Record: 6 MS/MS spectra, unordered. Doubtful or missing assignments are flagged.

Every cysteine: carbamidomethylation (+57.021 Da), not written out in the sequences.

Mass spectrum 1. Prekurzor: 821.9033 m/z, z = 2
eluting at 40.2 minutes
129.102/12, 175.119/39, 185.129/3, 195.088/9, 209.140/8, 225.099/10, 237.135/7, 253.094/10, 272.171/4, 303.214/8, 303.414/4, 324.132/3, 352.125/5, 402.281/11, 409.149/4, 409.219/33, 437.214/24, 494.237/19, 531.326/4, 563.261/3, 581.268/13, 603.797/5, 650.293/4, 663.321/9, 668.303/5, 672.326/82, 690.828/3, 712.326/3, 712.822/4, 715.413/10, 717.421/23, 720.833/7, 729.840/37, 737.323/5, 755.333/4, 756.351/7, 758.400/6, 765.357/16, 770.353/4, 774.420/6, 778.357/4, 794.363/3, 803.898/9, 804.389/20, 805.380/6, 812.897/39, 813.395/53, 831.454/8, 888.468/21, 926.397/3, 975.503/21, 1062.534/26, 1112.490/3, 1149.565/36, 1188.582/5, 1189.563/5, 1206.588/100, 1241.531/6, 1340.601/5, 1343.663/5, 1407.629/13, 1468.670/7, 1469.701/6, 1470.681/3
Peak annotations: 175.119 is y1 +R | 303.214 is y2 +K | 402.281 is y3 +V | 531.326 is y4 +E | 774.420 is y6 +GW | 831.454 is y7 +G | 888.468 is y8 +G | 975.503 is y9 +S | 1062.534 is y10 +S | 1149.565 is y11 +S | 1206.588 is y12 +G | 603.797 is y12^2 | 672.326 is y13^2 +H | 729.840 is y14^2 +D | 765.357 is y15^2 +A | 185.129 is b2 +LA | 437.214 is b4 +DH | 494.237 is b5 +G | 581.268 is b6 +S | 668.303 is b7 +S | 755.333 is b8 +S | 926.397 is b11 +GGG | 1241.531 is b13 +WE | 1340.601 is b14 +V | 1468.670 is b15 +K | 1188.582 is y12-18 | 1189.563 is y12-17 | 663.321 is y13-18^2 | 720.833 is y14-18^2 | 756.351 is y15-18^2 | 563.261 is b6-18 | 650.293 is b7-18 | 737.323 is b8-18 | 409.219 is a4 | 812.897 is p-18^2 | 813.395 is p-17^2 | 195.088 is HG internal | 225.099 is DH-28 internal | 253.094 is DH internal | 324.132 is ADH internal
Peptide matches:
* LADHGSSSGGGWEVKR: very high, 99%
Mods: none; Precursor mass error: +3.7 ppm; Intensity explained: 81%; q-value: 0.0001; Neutral mass: 1641.792 Da

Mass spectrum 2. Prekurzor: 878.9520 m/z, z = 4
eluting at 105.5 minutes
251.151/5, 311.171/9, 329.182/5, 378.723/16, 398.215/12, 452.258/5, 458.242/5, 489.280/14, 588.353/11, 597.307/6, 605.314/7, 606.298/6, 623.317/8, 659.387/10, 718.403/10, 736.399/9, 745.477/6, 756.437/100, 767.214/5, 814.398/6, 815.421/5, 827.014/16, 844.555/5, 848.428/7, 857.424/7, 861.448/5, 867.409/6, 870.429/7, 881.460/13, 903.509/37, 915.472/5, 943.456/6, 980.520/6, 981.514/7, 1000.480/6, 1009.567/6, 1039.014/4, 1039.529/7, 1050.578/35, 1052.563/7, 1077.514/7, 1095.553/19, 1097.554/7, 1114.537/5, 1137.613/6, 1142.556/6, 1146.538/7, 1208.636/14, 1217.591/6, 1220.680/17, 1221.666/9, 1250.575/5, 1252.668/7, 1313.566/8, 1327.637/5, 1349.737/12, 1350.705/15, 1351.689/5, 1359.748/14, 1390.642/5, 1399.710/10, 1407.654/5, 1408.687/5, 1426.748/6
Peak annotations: 489.280 is y4 | 588.353 is y5 +V | 659.387 is y6 +A | 756.437 is y7 +P | 378.723 is y7^2 | 903.509 is y8 +F | 452.258 is y8^2 | 1050.578 is y9 +F | 1220.680 is y11 +GL | 1349.737 is y12 +E | 329.182 is b3 +NLT | 623.317 is b5 +FF | 736.399 is b6 +I | 1407.654 is b12 | 311.171 is b3-18 | 458.242 is b4-18 | 605.314 is b5-18 | 606.298 is b5-17 | 718.403 is b6-18 | 1390.642 is b12-17
Peptide matches:
* NLTFFINDEQQGPIAFDNVEGLFFPAVSLNR: high, 90%
Mods: none; Precursor mass error: +10.7 ppm; Intensity explained: 50%; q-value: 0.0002; Neutral mass: 3511.779 Da

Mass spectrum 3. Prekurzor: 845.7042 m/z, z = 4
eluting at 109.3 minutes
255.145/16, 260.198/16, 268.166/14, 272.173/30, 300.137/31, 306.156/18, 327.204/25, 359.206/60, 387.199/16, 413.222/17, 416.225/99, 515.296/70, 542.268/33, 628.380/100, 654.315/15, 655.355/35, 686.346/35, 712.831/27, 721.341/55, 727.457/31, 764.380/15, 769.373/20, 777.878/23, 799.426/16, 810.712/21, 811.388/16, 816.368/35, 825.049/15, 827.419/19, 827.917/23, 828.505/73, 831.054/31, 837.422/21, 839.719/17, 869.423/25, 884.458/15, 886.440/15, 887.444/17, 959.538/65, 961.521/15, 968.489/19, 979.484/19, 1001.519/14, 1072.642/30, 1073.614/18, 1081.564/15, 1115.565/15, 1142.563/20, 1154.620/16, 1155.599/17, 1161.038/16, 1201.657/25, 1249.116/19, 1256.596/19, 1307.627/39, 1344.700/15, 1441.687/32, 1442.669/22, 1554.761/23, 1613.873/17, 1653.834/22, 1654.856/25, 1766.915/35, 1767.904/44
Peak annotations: 272.173 is y2 +PR | 359.206 is y3 +S | 416.225 is y4 +G | 515.296 is y5 +V | 628.380 is y6 +L | 828.505 is y8 +TV | 959.538 is y9 +M | 1201.657 is y11 +EL | 1613.873 is y15 | 327.204 is b3 +VNL | 979.484 is b9 | 1142.563 is b10 +Y | 1256.596 is b11 +N | 1441.687 is b13 +QG | 721.341 is b13^2 | 1554.761 is b14 +L | 777.878 is b14^2 | 1653.834 is b15 +V | 827.419 is b15^2 | 1766.915 is b16 +L | 255.145 is y2-17 | 712.831 is b13-17^2 | 769.373 is b14-17^2 | 1081.564 is b20-17^2 | 300.137 is PMA internal | 413.222 is LPMA internal | 542.268 is PMALE internal | 655.355 is PMALEL internal | 827.917 is b15^2 M+1 | 1767.904 is b16 M+1
Peptide matches:
* VNLIGEHTDYNQGLVLPMALELMTVLVGSPR: very high, 99%
Mods: none; Precursor mass error: +5.8 ppm; Intensity explained: 61%; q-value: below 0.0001; Neutral mass: 3378.788 Da

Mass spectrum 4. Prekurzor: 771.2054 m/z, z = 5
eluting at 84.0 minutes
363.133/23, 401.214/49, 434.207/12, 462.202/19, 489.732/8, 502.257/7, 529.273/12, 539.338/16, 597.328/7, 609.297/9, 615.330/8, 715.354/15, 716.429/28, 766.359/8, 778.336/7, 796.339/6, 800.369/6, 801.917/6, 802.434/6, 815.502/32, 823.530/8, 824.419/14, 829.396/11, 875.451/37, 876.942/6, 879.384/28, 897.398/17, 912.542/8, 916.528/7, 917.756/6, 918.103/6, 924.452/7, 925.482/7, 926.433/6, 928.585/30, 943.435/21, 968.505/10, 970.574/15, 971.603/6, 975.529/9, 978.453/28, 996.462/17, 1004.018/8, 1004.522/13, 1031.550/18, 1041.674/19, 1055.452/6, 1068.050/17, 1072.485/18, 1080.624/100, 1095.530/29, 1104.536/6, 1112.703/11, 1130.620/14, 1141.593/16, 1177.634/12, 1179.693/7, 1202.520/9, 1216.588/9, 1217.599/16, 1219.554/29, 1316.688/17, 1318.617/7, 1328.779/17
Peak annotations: 824.419 is y7 | 1177.634 is y10 +PQK | 875.451 is y15^2 | 968.505 is y17^2 +SV | 1004.018 is y18^2 +A | 1068.050 is y20^2 +GA | 1141.593 is y21^2 +F | 970.574 is b10 | 1004.522 is y18^2 M+1
Peptide matches:
* KIPAGAVSVFLGDTDVFGAASVPSMKEPQKPEQPTPR: low, 60%
* anything else: low, 40%
Neutral mass: 3850.991 Da

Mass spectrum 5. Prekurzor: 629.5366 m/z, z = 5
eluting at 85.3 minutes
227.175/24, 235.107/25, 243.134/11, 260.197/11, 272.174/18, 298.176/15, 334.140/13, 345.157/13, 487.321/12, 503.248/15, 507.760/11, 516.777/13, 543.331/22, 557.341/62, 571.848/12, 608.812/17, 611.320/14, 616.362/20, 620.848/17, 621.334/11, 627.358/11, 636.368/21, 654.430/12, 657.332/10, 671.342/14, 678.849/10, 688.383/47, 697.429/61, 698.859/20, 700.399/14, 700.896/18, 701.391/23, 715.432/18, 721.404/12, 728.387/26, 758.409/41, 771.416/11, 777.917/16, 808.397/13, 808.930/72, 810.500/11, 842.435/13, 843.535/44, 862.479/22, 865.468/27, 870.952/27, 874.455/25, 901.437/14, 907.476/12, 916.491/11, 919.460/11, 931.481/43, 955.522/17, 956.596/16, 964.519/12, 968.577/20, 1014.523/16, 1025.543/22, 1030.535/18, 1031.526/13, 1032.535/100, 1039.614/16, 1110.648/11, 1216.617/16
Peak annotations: 260.197 is y2 +LK | 487.321 is y4 +VQ | 616.362 is y5 +E | 715.432 is y6 +V | 843.535 is y7 +K | 956.596 is y8 +I | 571.848 is y9^2 +W | 636.368 is y10^2 +E | 700.896 is y11^2 +E | 758.409 is y12^2 +D | 808.930 is y13^2 +T | 865.468 is y14^2 +L | 964.519 is y16^2 +PT | 1030.535 is b9 | 1216.617 is b10 +W | 608.812 is b10^2 | 657.332 is b11^2 +P | 919.460 is b23^3 | 697.429 is y6-18 | 627.358 is y10-18^2 | 907.476 is y15-17^2 | 955.522 is y16-18^2 | 298.176 is b3-18 | 698.859 is b12-18^2 | 671.342 is PHHIW internal | 701.391 is y11^2 M+1
Peptide matches:
* TTITEPHHIWPTLTDEEWIKVEVQLK: very high, 99%
Mods: none; Precursor mass error: +4.0 ppm; Intensity explained: 42%; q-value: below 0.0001; Neutral mass: 3142.647 Da

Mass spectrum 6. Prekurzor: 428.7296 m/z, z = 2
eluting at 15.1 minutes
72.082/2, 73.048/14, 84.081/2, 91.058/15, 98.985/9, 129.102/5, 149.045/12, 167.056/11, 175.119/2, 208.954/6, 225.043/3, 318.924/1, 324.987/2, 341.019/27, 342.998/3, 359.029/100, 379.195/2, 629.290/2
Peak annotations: 629.290 is y5 | 379.195 is y6^2 +K | 129.102 is y1-18 | 72.082 is immonium V | 84.081 is immonium K-17
Peptide matches:
* VKDTHEK: high, 90%
Mods: none; Precursor mass error: -0.4 ppm; Intensity explained: 6%; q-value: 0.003; Neutral mass: 855.445 Da

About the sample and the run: Source species: Homo sapiens. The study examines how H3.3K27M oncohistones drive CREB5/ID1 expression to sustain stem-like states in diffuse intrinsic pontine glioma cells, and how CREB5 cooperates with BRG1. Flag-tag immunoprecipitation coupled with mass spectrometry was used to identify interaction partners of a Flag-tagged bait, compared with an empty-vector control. Sample conditions: material: anti-Flag immunoprecipitate from whole-cell lysate; extract: Flag affinity pull-down, SDS-PAGE gel bands. Digestion: trypsin. For these measurements the instrument was Q Exactive HF and fragmentation was done by HCD.